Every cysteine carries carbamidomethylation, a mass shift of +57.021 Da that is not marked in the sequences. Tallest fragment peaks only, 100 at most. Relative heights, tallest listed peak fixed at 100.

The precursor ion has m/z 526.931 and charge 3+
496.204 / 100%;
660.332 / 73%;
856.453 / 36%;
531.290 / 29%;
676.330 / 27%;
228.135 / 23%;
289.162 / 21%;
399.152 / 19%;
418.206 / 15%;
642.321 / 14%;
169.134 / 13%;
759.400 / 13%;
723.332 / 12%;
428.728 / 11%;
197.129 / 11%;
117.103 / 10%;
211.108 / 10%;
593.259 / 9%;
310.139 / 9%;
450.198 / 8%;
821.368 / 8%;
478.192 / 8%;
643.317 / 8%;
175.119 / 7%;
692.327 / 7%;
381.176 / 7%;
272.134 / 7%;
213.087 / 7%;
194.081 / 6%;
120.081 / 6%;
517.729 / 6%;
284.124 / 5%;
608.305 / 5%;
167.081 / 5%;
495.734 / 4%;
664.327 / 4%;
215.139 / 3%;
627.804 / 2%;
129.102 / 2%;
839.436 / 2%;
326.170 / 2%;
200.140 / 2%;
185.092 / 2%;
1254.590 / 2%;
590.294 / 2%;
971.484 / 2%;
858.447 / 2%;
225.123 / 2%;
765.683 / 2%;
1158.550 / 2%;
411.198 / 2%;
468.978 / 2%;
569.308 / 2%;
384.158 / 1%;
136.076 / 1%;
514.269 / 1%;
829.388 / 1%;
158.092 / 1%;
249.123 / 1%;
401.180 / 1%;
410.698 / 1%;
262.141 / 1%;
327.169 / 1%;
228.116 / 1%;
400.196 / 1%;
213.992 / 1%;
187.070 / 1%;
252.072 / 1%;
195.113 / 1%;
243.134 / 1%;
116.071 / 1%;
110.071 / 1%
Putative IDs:
  VQPPDADPVEIENR (confident)
Formula: C67H107N19O25 | Monoisotopic mass: 1577.7686 Da | Matched intensity: 83% | Neutral mass: 1577.771 Da
Fragment annotation: [(496.20, "internal PPDAD"), (660.33, "y5"), (856.45, "y7"), (531.29, "y4"), (676.33, "y12^2"), (228.14, "b2"), (289.16, "y2"), (399.15, "internal PDAD"), (418.21, "y3"), (642.32, "y5-H2O"), (169.13, "internal PV-CO"), (759.40, "y6"), (723.33, "b7"), (428.73, "y7^2"), (197.13, "internal PV"), (211.11, "b2-NH3"), (593.26, "internal PPDADP"), (310.14, "internal PPD"), (175.12, "y1"), (381.18, "internal PPDA"), (272.13, "y2-NH3"), (213.09, "internal PD"), (284.12, "internal PDA"), (608.31, "b6"), (215.14, "internal EI-CO"), (627.80, "y11^2"), (839.44, "y7-NH3"), (326.17, "internal PVE"), (200.14, "a2"), (185.09, "internal PD-CO"), (1254.59, "y11"), (590.29, "b6-H2O"), (971.48, "y8"), (225.12, "internal EI-H2O"), (514.27, "y4-NH3"), (158.09, "y1-NH3"), (401.18, "y3-NH3"), (400.20, "y3-H2O"), (187.07, "internal DA"), (195.11, "internal PP"), (243.13, "internal EI")]

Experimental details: This sample is of Homo sapiens origin. Enzymatic digestion was performed using trypsin. The experiment used HCD for fragmentation.